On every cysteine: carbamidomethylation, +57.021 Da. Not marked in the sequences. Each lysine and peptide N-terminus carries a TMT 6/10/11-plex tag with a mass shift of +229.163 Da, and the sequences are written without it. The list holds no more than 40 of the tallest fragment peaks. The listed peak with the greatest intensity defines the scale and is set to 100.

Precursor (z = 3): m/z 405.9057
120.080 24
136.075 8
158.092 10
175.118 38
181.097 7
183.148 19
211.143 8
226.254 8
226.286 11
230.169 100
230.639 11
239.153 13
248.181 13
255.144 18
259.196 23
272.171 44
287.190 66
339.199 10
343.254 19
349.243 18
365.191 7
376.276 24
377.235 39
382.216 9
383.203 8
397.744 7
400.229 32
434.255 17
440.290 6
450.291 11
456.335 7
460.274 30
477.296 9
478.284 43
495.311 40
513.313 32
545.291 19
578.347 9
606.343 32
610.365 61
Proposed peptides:
1. FTQPLQPR (0.99)
PTMs: only the fixed ones
Formula: C53[13C]4H91N14[15N]O14
Intensity explained: 66%
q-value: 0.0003
Protein: Discoidin, CUB and LCCL domain-containing protein 2 (DCBLD2, Q96PD2)
Species: Homo sapiens
Neutral mass: 1214.695 Da
Marked peaks: 120.080 (immonium F), 158.092 (y1-17), 175.118 (y1), 183.148 (internal-PL-28), 211.143 (internal-PL), 230.169 (cleaved tag), 255.144 (y2-17), 272.171 (y2), 339.199 (internal-QPL), 349.243 (a1), 377.235 (b1), 382.216 (y3-18), 383.203 (y3-17), 400.229 (y3), 450.291 (a2), 460.274 (b2-18), 478.284 (b2), 513.313 (y4), 578.347 (a3), 606.343 (b3), 610.365 (y5)

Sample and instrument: The sample was prepared from Homo sapiens. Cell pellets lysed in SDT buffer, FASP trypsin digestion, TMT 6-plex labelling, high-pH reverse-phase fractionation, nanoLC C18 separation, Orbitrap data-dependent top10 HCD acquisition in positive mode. Experimental condition: strain: SaOS-2; material: osteosarcoma cells; tmt mix: MST4 overexpression and empty vector control, three replicates each. Digest: trypsin. Fragment spectra were generated by HCD and measured on Orbitrap Fusion.